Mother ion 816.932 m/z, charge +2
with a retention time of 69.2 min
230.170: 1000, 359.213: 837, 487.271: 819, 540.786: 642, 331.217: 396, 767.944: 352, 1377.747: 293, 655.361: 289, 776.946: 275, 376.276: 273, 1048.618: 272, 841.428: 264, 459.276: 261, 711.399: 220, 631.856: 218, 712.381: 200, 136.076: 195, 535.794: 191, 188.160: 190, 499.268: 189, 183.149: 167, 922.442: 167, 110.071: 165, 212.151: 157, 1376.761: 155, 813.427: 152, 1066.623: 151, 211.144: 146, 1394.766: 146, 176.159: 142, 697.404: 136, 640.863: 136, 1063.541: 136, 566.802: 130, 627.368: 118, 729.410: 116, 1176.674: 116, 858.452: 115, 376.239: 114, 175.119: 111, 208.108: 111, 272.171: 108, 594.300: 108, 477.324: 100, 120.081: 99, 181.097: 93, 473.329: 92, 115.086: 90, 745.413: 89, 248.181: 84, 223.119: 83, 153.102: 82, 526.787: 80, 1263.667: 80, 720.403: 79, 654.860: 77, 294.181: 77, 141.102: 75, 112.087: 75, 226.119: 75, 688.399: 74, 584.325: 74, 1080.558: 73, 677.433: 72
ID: [TMT6plex]-EQPAGERT[Phospho]PLLL - firm
PTMs: a TMT 6/10/11-plex tag on the N-terminus and phosphorylation on T8
Molecular formula: C66[13C]4H119N17[15N]O24P
Theoretical neutral mass: 1631.8487 Da
Cleavages seen: 7 of 11
Species: Homo sapiens
Residues the ladder does not order: T8-L12
Peaks accounted for: 112.087 (immonium R-NH3); 226.119 (int. PAG); 230.170 (tag ion); 331.217 (a1); 359.213 (b1); 459.276 (a2); 487.271 (b2); 499.268 (b7²⁺); 540.786 (b8-H3PO4²⁺); 584.325 (b3); 627.368 (a4); 655.361 (b4); 712.381 (b5); 767.944 (precursor-H3PO4²⁺); 813.427 (a6); 841.428 (b6); 1048.618 (y10-H3PO4); 1080.558 (b8-H3PO4); 1176.674 (y11-H3PO4)

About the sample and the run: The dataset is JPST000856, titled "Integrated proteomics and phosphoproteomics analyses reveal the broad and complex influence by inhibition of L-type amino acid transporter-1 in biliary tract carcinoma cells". Organism: Homo sapiens. The sample: strain: KKU-100; material: biliary tract cancer cells; extract: IMAC phosphopeptide enrichment. The sample was digested using trypsin. Mass spectrometer used: Q Exactive.